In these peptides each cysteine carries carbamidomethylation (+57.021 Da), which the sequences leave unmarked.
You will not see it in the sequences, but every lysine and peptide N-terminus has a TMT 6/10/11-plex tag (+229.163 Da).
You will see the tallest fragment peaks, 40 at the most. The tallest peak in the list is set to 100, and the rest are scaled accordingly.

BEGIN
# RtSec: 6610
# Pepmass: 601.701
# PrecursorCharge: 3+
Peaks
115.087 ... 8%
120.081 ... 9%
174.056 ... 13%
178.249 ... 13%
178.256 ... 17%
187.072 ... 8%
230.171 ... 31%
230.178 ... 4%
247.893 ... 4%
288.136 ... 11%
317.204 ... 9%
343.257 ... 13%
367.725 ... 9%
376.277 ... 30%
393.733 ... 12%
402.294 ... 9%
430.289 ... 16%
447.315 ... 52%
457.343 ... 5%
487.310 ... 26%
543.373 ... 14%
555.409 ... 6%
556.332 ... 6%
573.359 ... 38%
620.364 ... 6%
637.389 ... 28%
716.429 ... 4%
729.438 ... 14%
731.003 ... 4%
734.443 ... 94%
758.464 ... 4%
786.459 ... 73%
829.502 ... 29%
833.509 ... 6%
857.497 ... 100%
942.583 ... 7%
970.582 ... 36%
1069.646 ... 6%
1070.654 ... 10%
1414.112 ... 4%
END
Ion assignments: 376.277 -> y1+ +K, 447.315 -> y2+ +A, 637.389 -> y3+ +W[+3.9949], 734.443 -> y4+ +P, 367.725 -> y4++, 833.509 -> y5+ +V, 343.257 -> b1+ +L, 430.289 -> b2+ +S, 543.373 -> b3+ +L, 729.438 -> b5+ +GE, 786.459 -> b6+ +G, 857.497 -> b7+ +A, 970.582 -> b8+ +I, 1069.646 -> b9+ +V, 620.364 -> y3-NH3+, 716.429 -> y4-H2O+, 402.294 -> a2+, 758.464 -> a6+, 829.502 -> a7+, 942.583 -> a8+, 187.072 -> int. GE, 288.136 -> int. PW[+3.9949], 230.171 -> tag ion
Peptide call: LSLGEGAIVPW[+3.9949]AK - fairly confident
PTMs: oxidation to kynurenine on W11 | Formula: C78[13C]8H141N17[15N]2O22 | Monoisotopic mass: 1802.0708 Da | Share of listed intensity explained: 76% | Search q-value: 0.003 | Protein: UvrABC system protein A (uvrA, B8FYX7) | Residues: 299-311 | Order taken from the database: G4-E5

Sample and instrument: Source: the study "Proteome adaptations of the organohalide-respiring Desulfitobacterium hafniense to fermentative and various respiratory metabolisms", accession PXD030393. This one is from Desulfitobacterium hafniense DCB-2. Conditions of this sample: strain: DCB-2; material: cells; extract: OFF-Gel peptide fraction; fraction: 06. The peptides result from digestion with trypsin. Instrument and fragmentation method: Orbitrap Fusion Lumos, HCD.